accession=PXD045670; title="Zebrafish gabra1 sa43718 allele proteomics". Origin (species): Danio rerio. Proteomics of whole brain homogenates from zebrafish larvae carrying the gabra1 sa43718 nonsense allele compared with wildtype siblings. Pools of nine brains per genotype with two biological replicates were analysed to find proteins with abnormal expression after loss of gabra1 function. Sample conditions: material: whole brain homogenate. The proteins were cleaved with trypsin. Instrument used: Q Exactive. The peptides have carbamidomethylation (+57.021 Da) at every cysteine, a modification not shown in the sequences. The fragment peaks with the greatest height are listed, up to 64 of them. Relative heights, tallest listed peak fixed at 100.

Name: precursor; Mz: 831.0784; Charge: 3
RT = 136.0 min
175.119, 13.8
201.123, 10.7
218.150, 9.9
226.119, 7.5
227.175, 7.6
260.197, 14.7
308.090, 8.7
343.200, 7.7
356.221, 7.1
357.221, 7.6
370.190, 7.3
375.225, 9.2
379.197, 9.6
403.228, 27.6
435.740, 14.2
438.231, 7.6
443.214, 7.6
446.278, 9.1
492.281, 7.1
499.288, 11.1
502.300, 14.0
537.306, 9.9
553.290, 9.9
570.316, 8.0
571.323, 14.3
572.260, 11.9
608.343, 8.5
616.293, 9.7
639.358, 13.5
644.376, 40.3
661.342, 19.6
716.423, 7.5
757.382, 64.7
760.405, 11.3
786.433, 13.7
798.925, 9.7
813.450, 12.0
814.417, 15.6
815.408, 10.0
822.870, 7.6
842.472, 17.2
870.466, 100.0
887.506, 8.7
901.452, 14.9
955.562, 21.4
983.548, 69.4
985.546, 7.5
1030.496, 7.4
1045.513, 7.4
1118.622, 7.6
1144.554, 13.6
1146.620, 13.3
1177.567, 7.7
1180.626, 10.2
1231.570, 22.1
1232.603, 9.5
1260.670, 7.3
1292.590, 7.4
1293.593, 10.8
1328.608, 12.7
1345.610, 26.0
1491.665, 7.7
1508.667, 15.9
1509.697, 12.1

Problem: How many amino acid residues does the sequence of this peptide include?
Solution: 22 residues.

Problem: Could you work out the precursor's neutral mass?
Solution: Using (m/z − 1.00728) × 3, the mass is 2490.213 Da.

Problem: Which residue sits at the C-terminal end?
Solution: Lysine, written K.

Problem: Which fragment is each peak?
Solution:
218.150	y2 +AK
403.228	y4 +GQ
502.300	y5 +V
639.358	y6 +H
786.433	y7 +F
901.452	y8 +D
1030.496	y9 +E
1144.554	y10 +N
1231.570	y11 +S
616.293	y11^2
1345.610	y12 +N
1508.667	y13 +Y
757.382	b7
379.197	b7^2
870.466	b8 +I
435.740	b8^2
983.548	b9 +I
492.281	b9^2
1146.620	b10 +Y
1260.670	b11 +N
201.123	y2-NH3
1328.608	y12-NH3
1491.665	y13-NH3
370.190	b7-H2O^2
842.472	a8
955.562	a9
1118.622	a10
227.175	int(II)

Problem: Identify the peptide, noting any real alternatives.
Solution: TTRPETAIIYNSNEDFHVGQAK 99%